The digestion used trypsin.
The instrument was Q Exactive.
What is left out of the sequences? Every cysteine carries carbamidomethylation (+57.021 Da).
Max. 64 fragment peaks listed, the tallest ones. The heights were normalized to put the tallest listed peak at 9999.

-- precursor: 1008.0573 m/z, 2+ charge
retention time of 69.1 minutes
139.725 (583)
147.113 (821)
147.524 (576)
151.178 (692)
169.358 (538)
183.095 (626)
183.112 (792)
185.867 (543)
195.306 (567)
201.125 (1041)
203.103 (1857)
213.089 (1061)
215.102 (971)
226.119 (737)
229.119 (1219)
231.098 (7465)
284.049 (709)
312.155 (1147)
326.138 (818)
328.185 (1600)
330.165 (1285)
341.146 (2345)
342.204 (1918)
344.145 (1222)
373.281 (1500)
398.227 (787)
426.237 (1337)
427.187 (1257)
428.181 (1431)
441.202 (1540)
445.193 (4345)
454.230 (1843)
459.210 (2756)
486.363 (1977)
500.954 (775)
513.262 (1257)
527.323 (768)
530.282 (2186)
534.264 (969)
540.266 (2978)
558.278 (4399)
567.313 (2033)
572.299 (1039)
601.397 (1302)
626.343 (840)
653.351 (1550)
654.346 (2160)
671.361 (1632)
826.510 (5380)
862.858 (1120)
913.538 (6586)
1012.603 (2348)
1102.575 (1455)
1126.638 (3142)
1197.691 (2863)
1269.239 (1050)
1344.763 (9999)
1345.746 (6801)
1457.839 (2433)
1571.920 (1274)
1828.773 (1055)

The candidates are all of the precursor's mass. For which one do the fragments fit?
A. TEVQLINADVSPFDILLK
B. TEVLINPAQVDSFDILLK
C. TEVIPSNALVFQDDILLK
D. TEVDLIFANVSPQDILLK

D fits best. b and y ions matched: 6 for A, 7 for B, 6 for C and 17 for D.

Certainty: firm
Fragment matches: y1 at 147.113, EV-CO internal at 201.125, a2 at 203.103, b2-H2O at 213.089, VD internal at 215.102, PQ internal at 226.119, EV internal at 229.119, b2 at 231.098, b3-H2O at 312.155, EVD-H2O internal at 326.138, VDL internal at 328.185, b3 at 330.165, PQD internal at 341.146, DLI internal at 342.204, EVD internal at 344.145, y3 at 373.281, b4-H2O at 427.187, SPQD internal at 428.181, b4 at 445.193, PQDI internal at 454.230, y4 at 486.363, a5 at 530.282, b5-H2O at 540.266, b5 at 558.278, PQDIL internal at 567.313, y5 at 601.397, b6-H2O at 653.351, b6 at 671.361, y7 at 826.510, y8 at 913.538, y9 at 1012.603, b10 at 1102.575, y10 at 1126.638, y11 at 1197.691, y12 at 1344.763, y13 at 1457.839